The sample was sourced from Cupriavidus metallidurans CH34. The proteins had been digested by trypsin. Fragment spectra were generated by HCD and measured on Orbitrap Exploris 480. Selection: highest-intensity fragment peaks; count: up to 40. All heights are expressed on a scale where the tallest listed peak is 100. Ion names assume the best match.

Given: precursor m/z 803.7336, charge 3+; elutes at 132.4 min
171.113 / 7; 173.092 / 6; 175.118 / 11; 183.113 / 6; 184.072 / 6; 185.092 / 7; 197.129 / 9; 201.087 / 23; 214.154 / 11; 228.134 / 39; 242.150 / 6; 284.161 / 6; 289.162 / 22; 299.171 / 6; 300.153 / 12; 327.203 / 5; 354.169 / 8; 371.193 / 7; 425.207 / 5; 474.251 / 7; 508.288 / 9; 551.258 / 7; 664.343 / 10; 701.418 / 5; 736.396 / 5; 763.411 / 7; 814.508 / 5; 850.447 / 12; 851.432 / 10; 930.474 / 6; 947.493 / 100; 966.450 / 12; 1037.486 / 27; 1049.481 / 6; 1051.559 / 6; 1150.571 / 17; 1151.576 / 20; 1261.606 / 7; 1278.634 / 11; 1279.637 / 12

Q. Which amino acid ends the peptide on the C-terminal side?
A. R, arginine.

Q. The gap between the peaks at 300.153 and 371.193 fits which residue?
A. The step is 71.040; alanine (A) has residue mass 71.037 and matches it.

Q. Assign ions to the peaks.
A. y1 at 175.12, y2 at 289.16, y4 at 551.26, y5 at 664.34, y6 at 763.41, y7 at 850.45, y8 at 947.49, y8++ at 474.25, b2 at 201.09, b3 at 300.15, b4 at 371.19, b10 at 1049.48, y8-NH3 at 930.47, a2 at 173.09, internal VA at 171.11, internal PS at 185.09, internal VP at 197.13, internal SVP at 284.16, internal VAQ at 299.17

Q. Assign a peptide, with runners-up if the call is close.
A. AEVAQFQSMGINSVPSVIFDNR 99%
Another precursor seems to contribute: GAVVQLADDVEGYLR, 2+, precursor 802.92. Ions: b3 at 228.13, b4 at 327.20, y4 at 508.29, y6 at 736.40, y8 at 966.45, y9 at 1037.49, y10 at 1150.57, y11 at 1278.63